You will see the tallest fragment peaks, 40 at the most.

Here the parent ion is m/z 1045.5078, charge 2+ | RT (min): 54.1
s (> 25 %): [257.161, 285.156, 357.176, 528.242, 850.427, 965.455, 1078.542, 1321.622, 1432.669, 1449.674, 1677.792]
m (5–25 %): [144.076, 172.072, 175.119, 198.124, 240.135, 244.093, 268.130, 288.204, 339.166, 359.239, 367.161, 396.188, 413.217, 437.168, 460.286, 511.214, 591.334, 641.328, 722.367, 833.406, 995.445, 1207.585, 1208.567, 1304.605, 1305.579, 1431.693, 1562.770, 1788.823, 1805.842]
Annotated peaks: {"y1 +R": 175.119, "y2 +L": 288.204, "y3 +A": 359.239, "y4 +T": 460.286, "y5 +M": 591.334, "y6 +M": 722.367, "y7 +Q": 850.427, "y8 +D": 965.455, "y9 +I": 1078.542, "y10 +E": 1207.585, "y11 +N": 1321.622, "y12 +Q": 1449.674, "y13 +L": 1562.770, "y14 +D": 1677.792, "y15 +Q": 1805.842, "b1 +[Carbamidomethyl]-N": 172.072, "b2 +L": 285.156, "b3 +Q": 413.217, "b4 +D": 528.242, "b5 +L": 641.328, "y7-NH3": 833.406, "y11-NH3": 1304.605, "y12-H2O": 1431.693, "y12-NH3": 1432.669, "y15-NH3": 1788.823, "b2-NH3": 268.130, "b3-NH3": 396.188, "b4-NH3": 511.214, "b8-NH3": 995.445, "a1": 144.076, "a2": 257.161, "int. QD": 244.093, "int. LQD": 357.176}
Hits:
1) [Carbamidomethyl]-NLQDLQNEIDQMMTALR [65%]

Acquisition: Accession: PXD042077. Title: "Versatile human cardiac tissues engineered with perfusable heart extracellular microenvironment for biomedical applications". In terms of species, the sample is from Sus scrofa domesticus. Sample conditions: material: decellularized heart extracellular matrix hydrogel. Proteolytic enzyme: trypsin. Acquired on Q Exactive HF with HCD.